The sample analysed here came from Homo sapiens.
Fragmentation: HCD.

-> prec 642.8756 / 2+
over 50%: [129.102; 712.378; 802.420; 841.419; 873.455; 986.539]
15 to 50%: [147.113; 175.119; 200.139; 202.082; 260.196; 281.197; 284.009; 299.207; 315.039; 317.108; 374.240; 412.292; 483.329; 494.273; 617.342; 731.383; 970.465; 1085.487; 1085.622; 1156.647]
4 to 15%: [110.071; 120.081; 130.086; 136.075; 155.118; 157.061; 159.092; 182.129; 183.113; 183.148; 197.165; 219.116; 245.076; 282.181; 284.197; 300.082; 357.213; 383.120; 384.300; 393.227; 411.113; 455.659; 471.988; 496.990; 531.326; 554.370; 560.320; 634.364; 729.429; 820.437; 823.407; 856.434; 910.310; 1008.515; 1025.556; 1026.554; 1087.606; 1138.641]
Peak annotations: 147.113 (y1), 260.196 (y2), 374.240 (y3), 560.320 (y4), 617.342 (y5), 731.383 (y6), 802.420 (y7), 873.455 (y8), 986.539 (y9), 1085.622 (y10), 1156.647 (y11), 200.139 (b2), 299.207 (b3), 412.292 (b4), 483.329 (b5), 554.370 (b6), 1025.556 (b10), 1138.641 (b11), 129.102 (y1-H2O), 130.086 (y1-NH3), 357.213 (y3-NH3), 856.434 (y8-NH3), 182.129 (b2-H2O), 183.113 (b2-NH3), 281.197 (b3-H2O), 282.181 (b3-NH3), 1008.515 (b10-NH3), 384.300 (a4), 634.364 (p-NH3^2), 284.197 (internal AVL), 159.092 (imm W), 1026.554 (b10 M+1)
Best candidate: KAVLAANGWNLK
Match confidence: confident
Molecular formula: C59H97N17O15; Calculated monoisotopic mass: 1283.7350 Da; Precursor error: +1.3 ppm; Share of listed intensity explained: 60%; Cleavages seen: 11 of 11; Precursor neutral mass: 1283.737 Da; Stretches of unproven order: none